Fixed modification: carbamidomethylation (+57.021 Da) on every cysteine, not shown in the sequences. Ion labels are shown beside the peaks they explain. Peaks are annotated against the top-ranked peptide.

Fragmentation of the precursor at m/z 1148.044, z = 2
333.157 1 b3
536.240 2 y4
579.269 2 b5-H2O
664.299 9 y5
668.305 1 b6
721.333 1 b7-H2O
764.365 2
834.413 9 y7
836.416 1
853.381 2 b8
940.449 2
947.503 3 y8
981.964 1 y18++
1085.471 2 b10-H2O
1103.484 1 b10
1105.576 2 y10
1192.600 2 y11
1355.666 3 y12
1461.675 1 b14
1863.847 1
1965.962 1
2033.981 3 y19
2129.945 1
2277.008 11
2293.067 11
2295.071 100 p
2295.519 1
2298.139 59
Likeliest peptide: NFATYAANSYSSAIAVQEEMK [very strong]
Cleavages seen: 11 of 20
Observed mass: 2294.073 Da
Residues whose order the peaks leave open: N1-F2, T4-A6, A7-N8, S12-A13, A15-V16, E18-K21

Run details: Derived from Phytophthora nicotianae. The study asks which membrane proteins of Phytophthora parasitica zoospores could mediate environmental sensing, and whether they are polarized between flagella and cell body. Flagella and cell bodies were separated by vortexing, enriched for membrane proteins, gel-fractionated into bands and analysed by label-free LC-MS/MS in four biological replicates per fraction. The sample: material: zoospore flagella membrane fraction; time: zoospore stage; medium: V8 liquid medium, then 2% water agar for 7 days, zoospores released in water; extract: membrane-enriched (Mem-PER), SDS-PAGE gel band in-gel tryptic digest. Enzyme: trypsin. The peptides were measured on timsTOF Pro.